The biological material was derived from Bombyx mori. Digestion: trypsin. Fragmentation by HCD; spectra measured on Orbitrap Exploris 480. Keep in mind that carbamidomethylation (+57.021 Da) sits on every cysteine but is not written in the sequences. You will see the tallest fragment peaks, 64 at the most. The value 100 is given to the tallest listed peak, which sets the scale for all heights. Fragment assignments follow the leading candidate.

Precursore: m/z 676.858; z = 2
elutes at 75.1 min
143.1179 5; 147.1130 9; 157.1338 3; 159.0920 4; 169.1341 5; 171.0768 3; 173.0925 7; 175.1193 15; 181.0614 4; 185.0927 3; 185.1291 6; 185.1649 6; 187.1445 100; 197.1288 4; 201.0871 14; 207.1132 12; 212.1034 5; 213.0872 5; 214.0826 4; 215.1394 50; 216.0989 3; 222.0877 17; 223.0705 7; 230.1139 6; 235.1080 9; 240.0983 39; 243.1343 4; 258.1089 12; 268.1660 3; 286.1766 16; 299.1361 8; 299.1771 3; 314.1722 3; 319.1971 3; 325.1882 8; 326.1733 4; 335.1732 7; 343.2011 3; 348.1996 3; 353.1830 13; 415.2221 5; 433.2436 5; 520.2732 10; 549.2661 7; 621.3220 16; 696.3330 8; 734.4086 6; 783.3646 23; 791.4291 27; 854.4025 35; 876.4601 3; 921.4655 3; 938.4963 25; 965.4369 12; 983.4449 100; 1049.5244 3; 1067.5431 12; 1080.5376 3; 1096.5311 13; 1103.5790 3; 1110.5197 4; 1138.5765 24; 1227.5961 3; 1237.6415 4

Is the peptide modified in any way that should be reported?
No modification to report.

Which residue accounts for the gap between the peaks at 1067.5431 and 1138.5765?
The two peaks differ by 71.0334; this matches alanine (A), residue mass 71.0371.

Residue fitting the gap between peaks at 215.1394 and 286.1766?
The gap comes to 71.0372. The residue that fits is alanine (A), residue mass 71.0371.

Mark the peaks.
- 147.1130: y1
- 319.1971: y3
- 433.2436: y4
- 520.2732: y5
- 621.3220: y6
- 734.4086: y7
- 791.4291: y8
- 938.4963: y9
- 1067.5431: y10
- 1138.5765: y11
- 215.1394: b2
- 286.1766: b3
- 415.2221: b4
- 921.4655: y9-NH3
- 1049.5244: y10-H2O
- 197.1288: b2-H2O
- 268.1660: b3-H2O
- 187.1445: a2
- 157.1338: int LA-CO
- 173.0925: int TA
- 185.1291: int LA
- 201.0871: int AE
- 216.0989: int NT
- 314.1722: int LAE

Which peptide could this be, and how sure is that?
TLAEFGLTSNTAK (almost certain)

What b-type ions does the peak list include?
b2, b3 and b4.

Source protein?
Elongin-B (A0A8R2AK94), residues 57 to 69 (shared; other genes: 1).